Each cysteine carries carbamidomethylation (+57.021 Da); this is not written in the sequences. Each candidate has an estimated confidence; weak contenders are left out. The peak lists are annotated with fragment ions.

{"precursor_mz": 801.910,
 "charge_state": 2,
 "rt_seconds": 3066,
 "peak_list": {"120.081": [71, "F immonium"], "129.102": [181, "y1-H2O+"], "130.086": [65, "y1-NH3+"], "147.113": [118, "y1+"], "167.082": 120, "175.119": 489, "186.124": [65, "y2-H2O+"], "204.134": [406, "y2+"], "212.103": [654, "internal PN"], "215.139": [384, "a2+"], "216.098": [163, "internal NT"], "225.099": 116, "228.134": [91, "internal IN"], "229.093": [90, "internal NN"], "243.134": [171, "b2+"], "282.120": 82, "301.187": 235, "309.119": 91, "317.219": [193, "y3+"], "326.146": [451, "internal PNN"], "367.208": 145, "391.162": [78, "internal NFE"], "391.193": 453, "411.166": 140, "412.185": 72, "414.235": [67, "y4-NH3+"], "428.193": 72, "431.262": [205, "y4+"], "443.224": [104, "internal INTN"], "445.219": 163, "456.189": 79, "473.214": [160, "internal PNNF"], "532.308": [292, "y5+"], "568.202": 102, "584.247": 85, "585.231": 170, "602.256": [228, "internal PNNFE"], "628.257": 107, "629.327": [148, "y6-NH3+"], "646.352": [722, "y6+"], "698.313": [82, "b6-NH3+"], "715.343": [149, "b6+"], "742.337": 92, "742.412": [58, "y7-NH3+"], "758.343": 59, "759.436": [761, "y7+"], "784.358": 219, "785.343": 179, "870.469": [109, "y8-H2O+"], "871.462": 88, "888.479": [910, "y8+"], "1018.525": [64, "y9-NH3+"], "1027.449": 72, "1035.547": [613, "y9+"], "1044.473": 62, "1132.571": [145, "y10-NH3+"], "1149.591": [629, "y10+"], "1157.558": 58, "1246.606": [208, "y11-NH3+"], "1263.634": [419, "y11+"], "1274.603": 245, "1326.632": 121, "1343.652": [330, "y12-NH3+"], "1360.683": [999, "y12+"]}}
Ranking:
- LEPNNFEINTNLGK (high)
Modifications: none
Elemental formula: C70H111N19O24
Calculated mass: 1601.8049 Da
Matched intensity: 73%
Cleavages seen: 12 of 13
Order taken from the database: L1-E2

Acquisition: Experimental condition: organism: Treponema phagedenis; material: cell pellet. The digesting enzyme was trypsin. The peptides were measured on Q Exactive.